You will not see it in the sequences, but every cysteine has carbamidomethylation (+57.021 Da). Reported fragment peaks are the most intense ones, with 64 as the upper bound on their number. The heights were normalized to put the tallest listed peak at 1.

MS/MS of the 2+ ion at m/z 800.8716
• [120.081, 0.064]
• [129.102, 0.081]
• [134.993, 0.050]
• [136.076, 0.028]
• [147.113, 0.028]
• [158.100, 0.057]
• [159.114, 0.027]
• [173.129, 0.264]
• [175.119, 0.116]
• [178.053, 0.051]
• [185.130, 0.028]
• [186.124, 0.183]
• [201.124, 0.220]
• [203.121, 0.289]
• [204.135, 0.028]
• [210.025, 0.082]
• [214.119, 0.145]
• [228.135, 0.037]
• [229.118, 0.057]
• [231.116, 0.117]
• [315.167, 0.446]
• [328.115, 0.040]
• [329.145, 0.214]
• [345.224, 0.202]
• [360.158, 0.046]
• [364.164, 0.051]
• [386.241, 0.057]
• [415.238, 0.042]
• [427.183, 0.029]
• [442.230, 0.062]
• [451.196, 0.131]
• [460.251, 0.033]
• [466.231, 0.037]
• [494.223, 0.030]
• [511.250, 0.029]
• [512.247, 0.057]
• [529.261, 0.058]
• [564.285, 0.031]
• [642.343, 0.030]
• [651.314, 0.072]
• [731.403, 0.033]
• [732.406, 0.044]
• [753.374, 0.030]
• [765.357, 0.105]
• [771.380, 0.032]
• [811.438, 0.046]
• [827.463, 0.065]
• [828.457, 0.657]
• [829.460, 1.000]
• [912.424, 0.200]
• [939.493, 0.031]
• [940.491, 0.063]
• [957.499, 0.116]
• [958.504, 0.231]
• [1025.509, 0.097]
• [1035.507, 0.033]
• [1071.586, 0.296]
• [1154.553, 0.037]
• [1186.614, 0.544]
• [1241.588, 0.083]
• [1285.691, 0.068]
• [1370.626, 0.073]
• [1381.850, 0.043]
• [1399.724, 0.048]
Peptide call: MVESEIFNSLSCGK (very strong)
PTMs: only the fixed ones | Molecular formula: C67H109N17O24S2 | Calculated monoisotopic mass: 1599.7273 Da | Error: +0.9 ppm | Source protein: E3 ubiquitin-protein ligase listerin (RKR1, Q04781) | Protein positions: 424-437 | Species: Saccharomyces cerevisiae | Precursor neutral mass: 1599.729 Da | Order not shown by the fragments: M1-V2
Peak labels: y1 147.11; y2 204.14; y3 364.16; y4 451.20; y5 564.29; y6 651.31; y7 765.36; y8 912.42; y9 1025.51; y10 1154.55; y11 1241.59; y12 1370.63; b2 231.12; b3 360.16; y1-18 129.10; y2-18 186.12; a2 203.12; Imm-F 120.08

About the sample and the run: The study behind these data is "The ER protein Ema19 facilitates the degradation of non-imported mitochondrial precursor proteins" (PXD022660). Species listed for the study: Chlamydomonas reinhardtii and Saccharomyces cerevisiae. Conditions of this sample: material: cell lysate; medium: full medium with 2% glucose; extract: GFP-Trap co-immunoprecipitation, on-bead tryptic digest. Proteins were subjected to digestion with trypsin. Instrument | Q Exactive HF. Where isotope peaks gave a fragment's charge, it was converted to its singly charged m/z.